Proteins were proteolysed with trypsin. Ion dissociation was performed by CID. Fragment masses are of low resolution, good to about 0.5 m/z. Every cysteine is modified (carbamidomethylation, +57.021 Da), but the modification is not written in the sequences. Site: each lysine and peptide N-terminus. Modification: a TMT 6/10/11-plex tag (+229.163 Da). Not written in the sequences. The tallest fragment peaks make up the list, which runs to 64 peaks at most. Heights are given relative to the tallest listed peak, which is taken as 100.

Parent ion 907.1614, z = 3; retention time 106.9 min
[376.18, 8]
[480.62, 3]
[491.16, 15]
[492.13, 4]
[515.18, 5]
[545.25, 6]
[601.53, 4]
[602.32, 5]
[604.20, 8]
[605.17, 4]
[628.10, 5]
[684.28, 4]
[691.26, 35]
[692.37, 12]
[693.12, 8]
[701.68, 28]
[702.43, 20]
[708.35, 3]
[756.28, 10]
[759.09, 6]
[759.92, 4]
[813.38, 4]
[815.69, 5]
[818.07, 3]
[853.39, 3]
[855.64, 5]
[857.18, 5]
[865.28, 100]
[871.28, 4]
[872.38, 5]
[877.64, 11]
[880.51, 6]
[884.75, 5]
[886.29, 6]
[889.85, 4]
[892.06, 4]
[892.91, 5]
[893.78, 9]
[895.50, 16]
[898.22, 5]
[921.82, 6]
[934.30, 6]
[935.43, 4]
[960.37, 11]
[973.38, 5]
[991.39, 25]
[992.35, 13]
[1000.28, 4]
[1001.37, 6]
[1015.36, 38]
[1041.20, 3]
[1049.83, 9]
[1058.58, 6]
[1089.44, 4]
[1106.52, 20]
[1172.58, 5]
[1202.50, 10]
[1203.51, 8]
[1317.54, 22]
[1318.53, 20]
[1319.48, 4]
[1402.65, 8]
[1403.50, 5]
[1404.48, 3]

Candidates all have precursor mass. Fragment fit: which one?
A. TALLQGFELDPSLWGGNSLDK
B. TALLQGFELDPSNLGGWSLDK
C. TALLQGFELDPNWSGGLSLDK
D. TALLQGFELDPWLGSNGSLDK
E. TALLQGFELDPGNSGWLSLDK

B
A count of matched b and y ions gives 17 for A, 20 for B, 17 for C, 17 for D and 17 for E.

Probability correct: 0.99
Labelled peaks: {"376.18": "y1", "491.16": "y2", "492.13": "y2 iso1", "515.18": "b3", "604.20": "y3", "605.17": "y3 iso1", "691.26": "y4", "692.37": "y4 iso1", "701.68": "y11^2", "756.28": "b5", "813.38": "b6", "865.28": "b14^2", "880.51": "y14^2", "893.78": "b15^2", "921.82": "b16^2", "934.30": "y6", "935.43": "y6 iso1", "960.37": "b7", "991.39": "y7", "992.35": "y7 iso1", "1015.36": "b17^2", "1058.58": "b18^2", "1089.44": "b8", "1106.52": "b19-H2O^2 or b19-NH3^2", "1172.58": "b20^2", "1202.50": "b9", "1203.51": "b9 iso1", "1317.54": "b10", "1318.53": "b10 iso1", "1402.65": "y11", "1403.50": "y11 iso1"}